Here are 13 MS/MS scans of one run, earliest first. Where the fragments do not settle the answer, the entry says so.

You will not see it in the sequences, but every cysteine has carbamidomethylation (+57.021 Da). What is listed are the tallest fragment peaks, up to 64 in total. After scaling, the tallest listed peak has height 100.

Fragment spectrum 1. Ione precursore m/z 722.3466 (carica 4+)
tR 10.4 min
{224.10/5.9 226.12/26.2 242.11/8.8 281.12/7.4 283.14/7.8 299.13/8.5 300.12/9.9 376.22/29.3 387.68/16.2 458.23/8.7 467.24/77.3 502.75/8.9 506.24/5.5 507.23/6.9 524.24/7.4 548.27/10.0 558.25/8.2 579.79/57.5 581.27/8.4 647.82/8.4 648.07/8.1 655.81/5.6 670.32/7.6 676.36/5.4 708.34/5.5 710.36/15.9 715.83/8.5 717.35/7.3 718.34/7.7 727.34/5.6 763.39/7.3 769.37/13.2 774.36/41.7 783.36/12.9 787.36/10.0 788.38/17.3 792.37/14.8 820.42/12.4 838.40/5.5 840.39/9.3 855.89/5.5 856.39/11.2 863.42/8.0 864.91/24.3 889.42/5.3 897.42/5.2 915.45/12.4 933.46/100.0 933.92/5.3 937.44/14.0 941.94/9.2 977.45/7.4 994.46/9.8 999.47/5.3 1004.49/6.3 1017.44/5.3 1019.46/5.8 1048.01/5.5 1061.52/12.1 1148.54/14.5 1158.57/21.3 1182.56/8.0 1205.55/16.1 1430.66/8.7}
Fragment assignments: y4 376.22, y6 548.27, y7 676.36, y8 763.39, y9 820.42, y10 933.46, y10^2 467.24, y11 1004.49, y11^2 502.75, y12 1061.52, y13 1158.57, y13^2 579.79, y22^2 999.47, y23^2 1048.01, y26^3 769.37, y27^3 788.38, y29^3 863.42, b3 242.11, b4 299.13, b6 524.24, b7 581.27, b10 792.37, b11 889.42, b20^2 864.91, b22^2 941.94, b23^2 977.45, y10-18 915.45, y10-18^2 458.23, b3-18 224.10, b4-18 281.12, b6-18 506.24, b6-17 507.23, b10-18 774.36, b20-18^2 855.89, b20-17^2 856.39, int. PQ 226.12, int. GPQ 283.14, int. P[+15.9949]GSKGD 558.25
Candidate: GPSGPQGPGGPP[+15.9949]GPKGNSGEPGAP[+15.9949]GSKGDTGAK - unlikely, 35%
Neutral mass: 2885.357 Da

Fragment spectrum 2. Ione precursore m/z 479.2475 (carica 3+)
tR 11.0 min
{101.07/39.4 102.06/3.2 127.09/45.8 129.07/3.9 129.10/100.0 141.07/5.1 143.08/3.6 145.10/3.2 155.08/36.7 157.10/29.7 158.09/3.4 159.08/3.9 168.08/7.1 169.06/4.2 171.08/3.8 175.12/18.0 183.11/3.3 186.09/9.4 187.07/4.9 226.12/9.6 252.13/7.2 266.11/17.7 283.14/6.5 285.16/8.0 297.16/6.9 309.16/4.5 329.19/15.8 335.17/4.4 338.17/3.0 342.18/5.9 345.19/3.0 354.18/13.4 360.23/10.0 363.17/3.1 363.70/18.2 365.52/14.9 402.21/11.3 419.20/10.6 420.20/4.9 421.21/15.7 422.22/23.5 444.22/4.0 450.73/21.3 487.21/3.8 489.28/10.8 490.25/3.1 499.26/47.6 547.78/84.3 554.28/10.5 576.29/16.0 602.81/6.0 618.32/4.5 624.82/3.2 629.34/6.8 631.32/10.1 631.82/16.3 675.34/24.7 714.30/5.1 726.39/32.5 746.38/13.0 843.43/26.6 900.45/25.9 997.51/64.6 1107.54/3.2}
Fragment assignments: y1 175.12, y3 360.23, y4 489.28, y5 618.32, y6 675.34, y6^2 338.17, y7 746.38, y8 843.43, y8^2 422.22, y9 900.45, y9^2 450.73, y10 997.51, y10^2 499.26, y11^2 547.78, y12^2 576.29, b2 157.10, b3 285.16, b4 342.18, b14^2 631.32, y1-17 158.09, y10-18^2 490.25, y13-17^2 631.82, a2 129.10, int. GP-28 127.09, int. AG 129.07, int. GP 155.08, int. GE-28 159.08, int. GE-18 169.06, int. QG 186.09, int. GE 187.07, int. GPA 226.12, int. GPP 252.13, int. QGP 283.14, int. GPPG 309.16, imm. Q 101.07, imm. E 102.06
Candidate: GVQGPPGPAGEEGKR - confident, 99%
Modifications: none | From protein: Collagen alpha-1(I) chain (COL1A1, P02452) | Position in protein: 455-469 | Protein's organism: Homo sapiens | Neutral mass: 1434.721 Da | Specificity: one end was not made by the enzyme | Stretches of unproven order: G1-V2, G13-K14

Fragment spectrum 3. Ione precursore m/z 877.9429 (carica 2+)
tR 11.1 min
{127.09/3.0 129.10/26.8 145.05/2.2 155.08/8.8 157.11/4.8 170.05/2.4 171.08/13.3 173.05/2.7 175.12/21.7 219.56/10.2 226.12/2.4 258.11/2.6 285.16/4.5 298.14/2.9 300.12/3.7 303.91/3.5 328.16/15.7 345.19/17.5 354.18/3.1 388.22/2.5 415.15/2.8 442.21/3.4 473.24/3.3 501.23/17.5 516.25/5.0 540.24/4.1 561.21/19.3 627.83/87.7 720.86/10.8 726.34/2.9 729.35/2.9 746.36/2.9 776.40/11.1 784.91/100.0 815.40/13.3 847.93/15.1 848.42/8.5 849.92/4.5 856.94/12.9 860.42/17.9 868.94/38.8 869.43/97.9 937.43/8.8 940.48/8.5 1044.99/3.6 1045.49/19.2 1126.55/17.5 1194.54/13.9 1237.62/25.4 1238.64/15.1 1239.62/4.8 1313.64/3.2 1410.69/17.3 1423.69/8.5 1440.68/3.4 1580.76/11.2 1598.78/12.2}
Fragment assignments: y1 175.12, y3 345.19, y5 516.25, y8 815.40, y12^2 627.83, y14^2 720.86, y15^2 784.91, b5 501.23, b9 940.48, b11 1126.55, b12 1239.62, b14 1410.69, b16 1580.76, y1-18 157.11, y3-17 328.16, y4-17 442.21, y12-17 1237.62, y14-17 1423.69, y15-17^2 776.40, b3-17 298.14, b4-18 354.18, prec-18^2 868.94, prec-17^2 869.43, int. P[+15.9949]G 171.08, int. IGN 285.16, int. GEP[+15.9949] 300.12
Candidate: GEKGEP[+15.9949]GLRGEIGNP[+15.9949]GR - likely, 75%
Neutral mass: 1753.871 Da

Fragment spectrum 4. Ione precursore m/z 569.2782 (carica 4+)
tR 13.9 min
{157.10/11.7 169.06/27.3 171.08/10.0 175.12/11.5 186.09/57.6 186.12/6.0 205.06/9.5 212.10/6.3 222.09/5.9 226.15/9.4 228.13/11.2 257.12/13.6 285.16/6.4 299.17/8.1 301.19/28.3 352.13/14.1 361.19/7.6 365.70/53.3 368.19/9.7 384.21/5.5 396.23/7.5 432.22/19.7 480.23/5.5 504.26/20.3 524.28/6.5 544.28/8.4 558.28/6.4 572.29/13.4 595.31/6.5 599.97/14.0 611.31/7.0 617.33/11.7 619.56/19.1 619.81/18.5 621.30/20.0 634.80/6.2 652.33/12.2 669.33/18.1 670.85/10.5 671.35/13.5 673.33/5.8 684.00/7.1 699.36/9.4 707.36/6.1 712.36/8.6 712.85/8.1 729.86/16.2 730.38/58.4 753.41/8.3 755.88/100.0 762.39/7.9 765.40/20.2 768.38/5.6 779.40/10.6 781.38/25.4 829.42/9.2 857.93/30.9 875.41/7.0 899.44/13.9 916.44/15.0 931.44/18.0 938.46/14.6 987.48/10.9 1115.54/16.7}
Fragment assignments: y1 175.12, y3 361.19, y4 432.22, y6 617.33, y7 730.38, y7^2 365.70, y9 916.44, y10 987.48, y12 1115.54, y12^2 558.28, y14^2 670.85, y15^2 699.36, y16^2 755.88, y16^3 504.26, y17^2 829.42, y18^2 857.93, y18^3 572.29, y19^2 931.44, y19^3 621.30, y21^3 673.33, b2 186.09, b3 257.12, y19-64^2 899.44, b2-17 169.06, int. GV 157.10, int. P[+15.9949]G 171.08, int. KG 186.12, int. M[+15.9949]G 205.06, int. PK 226.15, int. AGV 228.13, int. P[+15.9949]GK 299.17, int. M[+15.9949]GF 352.13, int. P[+15.9949]GPKGA 524.28, y14^2+i 671.35
Candidate: GQAGVM[+15.9949]GFP[+15.9949]GPKGAAGEP[+15.9949]GKAGER - likely, 70%
Neutral mass: 2273.084 Da

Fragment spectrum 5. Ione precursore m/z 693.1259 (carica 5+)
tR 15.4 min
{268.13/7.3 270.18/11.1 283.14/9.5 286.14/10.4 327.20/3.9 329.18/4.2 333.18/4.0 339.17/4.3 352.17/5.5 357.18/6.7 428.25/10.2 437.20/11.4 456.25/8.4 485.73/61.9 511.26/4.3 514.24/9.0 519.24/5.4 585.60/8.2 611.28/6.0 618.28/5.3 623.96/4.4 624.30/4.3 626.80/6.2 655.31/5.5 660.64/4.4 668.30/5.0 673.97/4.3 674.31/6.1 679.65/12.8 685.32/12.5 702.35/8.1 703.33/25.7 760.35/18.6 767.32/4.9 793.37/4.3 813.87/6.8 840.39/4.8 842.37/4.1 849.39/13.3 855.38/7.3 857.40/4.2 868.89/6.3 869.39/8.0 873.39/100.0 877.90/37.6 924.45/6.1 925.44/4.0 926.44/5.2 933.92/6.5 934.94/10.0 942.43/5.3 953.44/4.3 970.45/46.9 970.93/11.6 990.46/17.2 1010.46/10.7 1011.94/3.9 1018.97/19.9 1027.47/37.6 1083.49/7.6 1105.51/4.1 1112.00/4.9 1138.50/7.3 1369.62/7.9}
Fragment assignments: y3 333.18, y5 519.24, y7 703.33, y7^2 352.17, y8 760.35, y9 873.39, y9^2 437.20, y10 970.45, y10^2 485.73, y11 1027.47, y11^2 514.24, y13^2 626.80, y14^2 655.31, b3 270.18, b4 327.20, b5 456.25, b25^2 1105.51, y7-18 685.32, y9-18 855.38, y12-17 1138.50, y13-17^2 618.28, a5 428.25, int. P[+15.9949]GP 268.13, int. GPQ 283.14, int. VGE 286.14, int. P[+15.9949]GPA 339.17
Candidate: GLVGEP[+15.9949]GPAGSKGESGNKGEP[+15.9949]GSAGPQGPP[+15.9949]GPSGEEGK - unlikely, 30%; alternatively GLVGEP[+15.9949]GP[+15.9949]AGSKGESGNKGEPGSAGPQGPP[+15.9949]GPSGEEGK - unlikely, 10%
Too few site-determining ions to place the modification firmly.
Neutral mass: 3460.593 Da

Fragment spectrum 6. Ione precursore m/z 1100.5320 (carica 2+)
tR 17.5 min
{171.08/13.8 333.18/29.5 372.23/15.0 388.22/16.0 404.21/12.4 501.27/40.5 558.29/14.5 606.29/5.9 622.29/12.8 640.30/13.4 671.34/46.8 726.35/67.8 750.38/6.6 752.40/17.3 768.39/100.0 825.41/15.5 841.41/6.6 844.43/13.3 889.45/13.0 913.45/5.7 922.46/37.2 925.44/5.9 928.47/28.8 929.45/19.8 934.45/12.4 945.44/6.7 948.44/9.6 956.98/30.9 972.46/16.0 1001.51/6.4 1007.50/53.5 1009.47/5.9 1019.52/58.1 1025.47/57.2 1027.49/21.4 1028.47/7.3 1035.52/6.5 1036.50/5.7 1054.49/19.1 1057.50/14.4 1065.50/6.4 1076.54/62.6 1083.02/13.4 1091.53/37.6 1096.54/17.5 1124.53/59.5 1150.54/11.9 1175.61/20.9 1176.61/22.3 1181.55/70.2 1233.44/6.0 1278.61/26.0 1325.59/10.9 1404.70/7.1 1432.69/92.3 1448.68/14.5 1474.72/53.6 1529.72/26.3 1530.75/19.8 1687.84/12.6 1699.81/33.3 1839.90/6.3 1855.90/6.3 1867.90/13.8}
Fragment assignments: y3 333.18, y4 404.21, y5 501.27, y6 558.29, y7 671.34, y8 768.39, y9 825.41, y10 922.46, y11 1019.52, y12 1076.54, y13 1175.61, y16 1474.72, y18 1687.84, y18^2 844.43, y20^2 928.47, y21^2 956.98, y22^2 1007.50, b8 726.35, b11 1025.47, b12 1124.53, b13 1181.55, b14 1278.61, b16 1432.69, b17 1529.72, b19 1699.81, b21 1867.90, b21^2 934.45, b23^2 1027.49, y8-18 750.38, y11-18 1001.51, b19-18^2 841.41, b21-18^2 925.44, a12 1096.54, a16 1404.70, a21 1839.90, prec-18^2 1091.53, int. P[+15.9949]G 171.08, y13+i 1176.61
Candidate: GETGPAGRP[+15.9949]GEVGPPGPP[+15.9949]GPAGEK - likely, 70%
Neutral mass: 2199.049 Da

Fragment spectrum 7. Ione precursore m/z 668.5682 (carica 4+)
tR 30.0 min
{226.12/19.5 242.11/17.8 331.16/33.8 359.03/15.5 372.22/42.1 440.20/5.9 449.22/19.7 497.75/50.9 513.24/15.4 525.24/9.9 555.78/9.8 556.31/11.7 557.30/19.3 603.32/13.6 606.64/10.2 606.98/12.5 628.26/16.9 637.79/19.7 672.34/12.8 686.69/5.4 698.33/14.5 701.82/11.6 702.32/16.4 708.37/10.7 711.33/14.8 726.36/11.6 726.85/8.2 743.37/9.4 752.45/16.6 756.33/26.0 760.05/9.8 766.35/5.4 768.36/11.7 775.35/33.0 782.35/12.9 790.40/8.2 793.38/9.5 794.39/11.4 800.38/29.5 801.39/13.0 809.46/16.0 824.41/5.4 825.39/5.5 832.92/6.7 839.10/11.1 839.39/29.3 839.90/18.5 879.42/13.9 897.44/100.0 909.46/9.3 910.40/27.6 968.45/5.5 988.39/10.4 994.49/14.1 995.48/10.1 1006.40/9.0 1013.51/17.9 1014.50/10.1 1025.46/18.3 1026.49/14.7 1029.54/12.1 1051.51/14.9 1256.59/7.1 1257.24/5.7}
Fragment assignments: y4 372.22, y6 557.30, y7 672.34, y8 743.37, y9 800.38, y10 897.44, y10^2 449.22, y11 994.49, y11^2 497.75, y12 1051.51, y19^2 832.92, b3 242.11, b8 756.33, b10 910.40, b14^2 637.79, b16^2 701.82, b17^2 775.35, b19^2 839.39, y10-18 879.42, y23-17^2 1014.50, b17-18^2 766.35, int. QP 226.12, int. P[+15.9949]GDRGE 628.26, b16^2+i 702.32
Candidate: GAP[+15.9949]GDRGEPGPP[+15.9949]GPAGFAGPPGADGQPGAK - possible, 55%
Neutral mass: 2670.244 Da

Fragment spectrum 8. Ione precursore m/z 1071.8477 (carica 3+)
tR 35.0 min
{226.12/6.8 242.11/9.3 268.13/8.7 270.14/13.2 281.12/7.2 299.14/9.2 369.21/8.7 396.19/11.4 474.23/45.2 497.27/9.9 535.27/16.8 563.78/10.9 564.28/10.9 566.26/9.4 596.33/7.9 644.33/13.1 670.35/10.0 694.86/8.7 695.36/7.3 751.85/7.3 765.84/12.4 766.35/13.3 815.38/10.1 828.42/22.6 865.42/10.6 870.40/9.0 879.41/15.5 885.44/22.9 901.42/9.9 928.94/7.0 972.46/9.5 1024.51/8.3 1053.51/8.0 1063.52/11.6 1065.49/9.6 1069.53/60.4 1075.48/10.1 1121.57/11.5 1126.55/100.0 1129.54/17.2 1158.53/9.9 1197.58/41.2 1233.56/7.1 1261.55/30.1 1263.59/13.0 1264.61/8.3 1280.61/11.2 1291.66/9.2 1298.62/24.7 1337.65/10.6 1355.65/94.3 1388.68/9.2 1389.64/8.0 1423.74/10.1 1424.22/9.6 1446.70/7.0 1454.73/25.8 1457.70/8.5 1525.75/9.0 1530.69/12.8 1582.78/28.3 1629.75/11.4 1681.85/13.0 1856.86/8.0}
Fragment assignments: y4 474.23, y8 828.42, y9 885.44, y11 1069.53, y11^2 535.27, y12 1126.55, y12^2 563.78, y13 1197.58, y14 1298.62, y15 1355.65, y16 1454.73, y17 1525.75, y18 1582.78, y19 1681.85, b3 242.11, b4 299.14, b5 396.19, b7 566.26, y15-18 1337.65, b4-18 281.12, b34-18^2 1446.70, int. AGP 226.12, int. GPP[+15.9949] 268.13, int. P[+15.9949]GV 270.14, int. P[+15.9949]GVV 369.21, int. P[+15.9949]GVVGA 497.27, y12^2+i 564.28
Candidate: GPSGPP[+15.9949]GPDGNKGEP[+15.9949]GVVGAVGTAGPSGPSGLP[+15.9949]GER - possible, 40%; alternatively GPSGPP[+15.9949]GP[+15.9949]DGNKGEPGVVGAVGTAGPSGPSGLP[+15.9949]GER - unlikely, 20%
Too few site-determining ions to place the modification firmly.
Neutral mass: 3212.521 Da

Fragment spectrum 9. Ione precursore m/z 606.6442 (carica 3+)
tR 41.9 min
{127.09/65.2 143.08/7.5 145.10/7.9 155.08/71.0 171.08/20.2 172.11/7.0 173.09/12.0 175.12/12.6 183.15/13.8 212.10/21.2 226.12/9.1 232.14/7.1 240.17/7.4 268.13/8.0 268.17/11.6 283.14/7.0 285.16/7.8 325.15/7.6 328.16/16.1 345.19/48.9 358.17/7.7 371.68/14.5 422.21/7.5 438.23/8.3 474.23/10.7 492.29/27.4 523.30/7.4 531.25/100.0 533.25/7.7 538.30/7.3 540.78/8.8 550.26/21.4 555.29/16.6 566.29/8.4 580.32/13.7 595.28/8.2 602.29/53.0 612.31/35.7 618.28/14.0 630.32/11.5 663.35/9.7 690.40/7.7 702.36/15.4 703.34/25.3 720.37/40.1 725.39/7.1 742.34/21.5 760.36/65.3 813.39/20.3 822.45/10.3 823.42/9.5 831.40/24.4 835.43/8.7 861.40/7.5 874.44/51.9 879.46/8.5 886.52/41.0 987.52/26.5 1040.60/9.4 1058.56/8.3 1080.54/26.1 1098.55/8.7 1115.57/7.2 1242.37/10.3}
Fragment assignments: y1 175.12, y2 232.14, y3 345.19, y4 474.23, y5 531.25, y6 602.29, y7 703.34, y8 760.36, y9 831.40, y12 1098.55, y18^3 555.29, b2 155.08, b3 268.13, b4 325.15, b5 422.21, b6 550.26, b8 720.37, b10 874.44, b11 987.52, b12 1058.56, b13 1115.57, y3-17 328.16, y8-18 742.34, y8-18^2 371.68, y9-18 813.39, y12-18 1080.54, y12-18^2 540.78, y18-18^2 823.42, b8-18 702.36, a2 127.09, int. P[+15.9949]G-28 143.08, int. TA-28 145.10, int. P[+15.9949]G 171.08, int. TA 173.09, int. PQ 226.12, int. GLP 268.17, int. GPQ 283.14, int. P[+15.9949]GPQGL 566.29
Candidate: GPP[+15.9949]GPQGLPGLAGTAGEP[+15.9949]GR - likely, 65%; alternatively GP[+15.9949]PGPQGLPGLAGTAGEP[+15.9949]GR - unlikely, 5%
Too few site-determining ions to place the modification firmly.
Neutral mass: 1816.911 Da

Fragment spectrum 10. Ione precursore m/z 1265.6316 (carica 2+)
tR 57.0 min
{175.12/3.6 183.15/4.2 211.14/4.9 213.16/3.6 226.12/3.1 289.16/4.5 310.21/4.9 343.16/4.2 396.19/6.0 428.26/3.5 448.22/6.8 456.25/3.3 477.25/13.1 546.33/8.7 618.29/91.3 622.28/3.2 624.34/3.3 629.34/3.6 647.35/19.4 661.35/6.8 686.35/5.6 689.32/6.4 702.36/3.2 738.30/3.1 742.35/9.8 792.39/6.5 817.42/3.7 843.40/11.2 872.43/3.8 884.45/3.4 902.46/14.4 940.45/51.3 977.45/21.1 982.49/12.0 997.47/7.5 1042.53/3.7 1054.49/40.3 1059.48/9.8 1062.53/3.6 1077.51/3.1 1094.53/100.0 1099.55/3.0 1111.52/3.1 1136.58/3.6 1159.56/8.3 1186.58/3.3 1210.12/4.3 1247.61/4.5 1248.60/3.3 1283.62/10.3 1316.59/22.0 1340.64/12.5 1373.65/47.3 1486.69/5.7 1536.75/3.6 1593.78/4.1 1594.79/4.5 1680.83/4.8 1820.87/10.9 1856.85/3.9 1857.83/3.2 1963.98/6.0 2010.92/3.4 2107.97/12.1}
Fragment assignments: y1 175.12, y7 742.35, y10 1059.48, y13 1316.59, y15 1486.69, y19 1856.85, y20^2 977.45, y21 2010.92, y22 2107.97, y22^2 1054.49, y24^2 1159.56, b2 213.16, b3 310.21, int. P[+15.9949]GPQ 396.19
Candidate: IVPLPGPP[+15.9949]GAEGLP[+15.9949]GSP[+15.9949]GFP[+15.9949]GPQGDR - unlikely, 35%
Neutral mass: 2529.249 Da

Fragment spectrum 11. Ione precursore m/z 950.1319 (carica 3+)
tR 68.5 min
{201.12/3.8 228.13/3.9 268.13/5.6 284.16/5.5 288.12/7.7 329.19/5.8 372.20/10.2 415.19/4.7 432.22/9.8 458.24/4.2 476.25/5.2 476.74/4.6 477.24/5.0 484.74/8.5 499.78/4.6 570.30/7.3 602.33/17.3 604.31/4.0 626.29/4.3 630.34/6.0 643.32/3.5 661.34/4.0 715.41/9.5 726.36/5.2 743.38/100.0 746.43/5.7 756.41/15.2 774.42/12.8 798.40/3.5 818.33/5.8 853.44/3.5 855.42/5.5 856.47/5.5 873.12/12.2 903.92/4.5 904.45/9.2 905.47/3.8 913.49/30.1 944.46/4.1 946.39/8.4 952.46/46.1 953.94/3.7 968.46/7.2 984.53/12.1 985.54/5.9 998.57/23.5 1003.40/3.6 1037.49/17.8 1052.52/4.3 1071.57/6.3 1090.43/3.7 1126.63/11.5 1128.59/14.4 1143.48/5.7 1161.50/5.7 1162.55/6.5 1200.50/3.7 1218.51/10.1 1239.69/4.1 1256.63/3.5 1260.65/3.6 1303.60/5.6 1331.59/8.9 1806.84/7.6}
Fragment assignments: y3 329.19, y6 630.34, y7 743.38, y7^2 372.20, y8 856.47, y9 913.49, y10 984.53, y11 1071.57, y12 1128.59, y13 1256.63, y19^2 904.45, b5 476.25, b6 604.31, b7 661.34, b8 774.42, y7-17 726.36, b5-18 458.24, b7-18 643.32, b8-18 756.41, prec-17^3 944.46, int. P[+15.9949]GP 268.13, int. GLP[+15.9949] 284.16
Candidate: GFTGLQGLP[+15.9949]GPPGPNGEQGSAGIP[+15.9949]GPFGPR - unlikely, 30%; alternatively GFTGLQGLPGPP[+15.9949]GPNGEQGSAGIP[+15.9949]GPFGPR - unlikely, 5%
Too few site-determining ions to place the modification firmly.
Neutral mass: 2847.374 Da

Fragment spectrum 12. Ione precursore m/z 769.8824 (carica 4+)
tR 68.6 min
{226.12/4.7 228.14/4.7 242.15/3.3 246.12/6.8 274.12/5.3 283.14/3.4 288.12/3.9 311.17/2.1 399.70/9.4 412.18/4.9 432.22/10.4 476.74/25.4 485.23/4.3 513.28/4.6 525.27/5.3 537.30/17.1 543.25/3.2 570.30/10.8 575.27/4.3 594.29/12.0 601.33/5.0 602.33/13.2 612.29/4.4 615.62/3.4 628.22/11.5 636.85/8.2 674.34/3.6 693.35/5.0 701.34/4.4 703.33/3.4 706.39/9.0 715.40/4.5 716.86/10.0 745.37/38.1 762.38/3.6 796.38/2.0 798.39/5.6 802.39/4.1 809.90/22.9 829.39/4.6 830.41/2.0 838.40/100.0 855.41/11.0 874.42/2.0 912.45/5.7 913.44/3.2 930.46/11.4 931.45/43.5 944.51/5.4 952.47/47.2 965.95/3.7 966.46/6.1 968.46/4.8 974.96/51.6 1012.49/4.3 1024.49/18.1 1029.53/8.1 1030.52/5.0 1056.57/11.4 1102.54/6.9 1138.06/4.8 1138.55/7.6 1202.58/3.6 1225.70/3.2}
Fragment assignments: y6 706.39, y9^2 537.30, y10^2 601.33, y11^2 636.85, y12^2 716.86, y13^2 745.37, y14^2 809.90, y15^2 838.40, y16^2 931.45, y17^2 974.96, y18^2 1024.49, y20^2 1102.54, y21^2 1138.06, y9-17 1056.57, y17-18^2 965.95, int. QP 226.12, int. AGV 228.14, int. LQ 242.15, int. SW-28 246.12, int. SW 274.12, y17-18^2+i 966.46, y21^2+i 1138.55
Candidate: VN[+0.9840]GTWLQAGVVSWGEGCAQPNRPGIYTR at M+2 - possible, 40%; alternatively VNGTWLQAGVVSWGEGCAQPNRPGIYTR at M+3 - possible, 40%; alternatively VNGTWLQ[+0.9840]AGVVSWGEGCAQPNRPGIYTR at M+2 - unlikely, 5%
Deamidation and a 13C precursor both add about 1 Da.
Neutral mass: 3075.500 Da (M+2 peak)

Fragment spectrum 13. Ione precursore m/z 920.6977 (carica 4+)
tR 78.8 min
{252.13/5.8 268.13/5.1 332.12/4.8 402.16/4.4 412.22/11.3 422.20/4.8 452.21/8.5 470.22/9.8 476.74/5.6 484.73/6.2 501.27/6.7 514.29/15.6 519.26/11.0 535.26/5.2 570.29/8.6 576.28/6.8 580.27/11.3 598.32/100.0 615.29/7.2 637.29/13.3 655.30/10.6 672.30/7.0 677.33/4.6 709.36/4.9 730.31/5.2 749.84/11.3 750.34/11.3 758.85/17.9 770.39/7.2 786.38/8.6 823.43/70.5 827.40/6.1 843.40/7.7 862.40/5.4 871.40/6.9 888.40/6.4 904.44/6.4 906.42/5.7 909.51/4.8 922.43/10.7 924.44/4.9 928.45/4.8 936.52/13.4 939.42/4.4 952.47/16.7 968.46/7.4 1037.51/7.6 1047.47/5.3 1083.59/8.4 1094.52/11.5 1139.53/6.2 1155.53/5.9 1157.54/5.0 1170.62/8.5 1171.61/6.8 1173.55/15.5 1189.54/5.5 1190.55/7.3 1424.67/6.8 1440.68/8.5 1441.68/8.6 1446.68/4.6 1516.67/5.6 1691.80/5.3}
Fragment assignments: y4 501.27, y5 598.32, y7 823.43, y7^2 412.22, y8 936.52, y9 1083.59, y10 1170.62, b5 402.16, b8 655.30, b11 922.43, b14 1173.55, b17 1440.68, b20 1691.80, y6-17 709.36, b7-18 580.27, b8-18 637.29, int. GPP 252.13, int. GPP[+15.9949] 268.13, int. P[+15.9949]GPPG 422.20, int. PPQE 452.21, int. PP[+15.9949]GPPG 519.26, int. PQPPQE 677.33, b17+i 1441.68
Candidate: TGDAGPVGPP[+15.9949]GPPGPP[+15.9949]GPPGPPSAGFDFSFLPQPPQEK - unlikely, 10%; alternatively TGDAGPVGPP[+15.9949]GPPGPPGPP[+15.9949]GPPSAGFDFSFLPQPPQEK - unlikely, 5%; alternatively TGDAGPVGPPGPP[+15.9949]GPP[+15.9949]GPPGPPSAGFDFSFLPQPPQEK - unlikely, 5%
Too few site-determining ions to place the modification firmly.
Neutral mass: 3678.762 Da

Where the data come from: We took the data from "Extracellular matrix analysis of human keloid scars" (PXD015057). In terms of species, the sample is from Homo sapiens. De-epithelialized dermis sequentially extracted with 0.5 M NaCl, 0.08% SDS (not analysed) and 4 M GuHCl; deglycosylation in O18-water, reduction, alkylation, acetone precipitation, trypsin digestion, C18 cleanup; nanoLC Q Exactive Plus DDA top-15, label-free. Experimental condition: material: dermis (de-epithelialized skin); extract: 4 M guanidine hydrochloride (integral ECM fraction). Protease: trypsin.